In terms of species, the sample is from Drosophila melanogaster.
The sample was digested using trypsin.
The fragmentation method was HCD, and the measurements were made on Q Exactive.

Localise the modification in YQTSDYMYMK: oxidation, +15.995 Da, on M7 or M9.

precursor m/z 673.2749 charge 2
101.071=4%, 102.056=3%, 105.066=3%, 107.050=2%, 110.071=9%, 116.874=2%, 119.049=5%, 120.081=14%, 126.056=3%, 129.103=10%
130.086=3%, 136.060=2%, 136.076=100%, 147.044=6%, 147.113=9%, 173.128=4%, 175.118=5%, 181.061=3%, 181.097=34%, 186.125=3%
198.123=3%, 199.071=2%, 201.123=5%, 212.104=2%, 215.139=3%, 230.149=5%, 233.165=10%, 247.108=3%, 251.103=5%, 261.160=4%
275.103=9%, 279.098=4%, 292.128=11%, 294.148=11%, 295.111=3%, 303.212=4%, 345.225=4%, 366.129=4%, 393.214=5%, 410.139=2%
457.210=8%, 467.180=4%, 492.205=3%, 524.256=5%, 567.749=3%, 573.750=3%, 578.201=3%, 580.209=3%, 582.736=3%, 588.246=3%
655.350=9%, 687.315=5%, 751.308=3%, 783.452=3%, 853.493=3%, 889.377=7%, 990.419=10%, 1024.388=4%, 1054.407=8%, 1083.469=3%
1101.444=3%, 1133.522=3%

M9 accounts for y2+ at 294.148 and y3+ at 457.210, which M7 cannot do. The site is M9: YQTSDYMYM(+15.99)K.

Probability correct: 0.99
Ions assigned:
  101.071 immonium Q
  129.103 y1-H2O+
  130.086 y1-NH3+
  136.076 immonium Y
  147.113 y1+
  230.149 y2-CH4SO+
  251.103 int(DY-CO)
  275.103 b2-NH3+
  279.098 int(DY)
  292.128 b2+
  294.148 y2+
  295.111 int(YM)
  366.129 int(SDY)
  393.214 y3-CH4SO+
  410.139 int(DYM)
  457.210 y3+
  578.201 b5-NH3+
  582.736 y9-H2O++
  588.246 y4+
  687.315 y5-CH4SO+
  751.308 y5+
  889.377 y7-CH4SO+
  990.419 y8-CH4SO+
  1054.407 y8+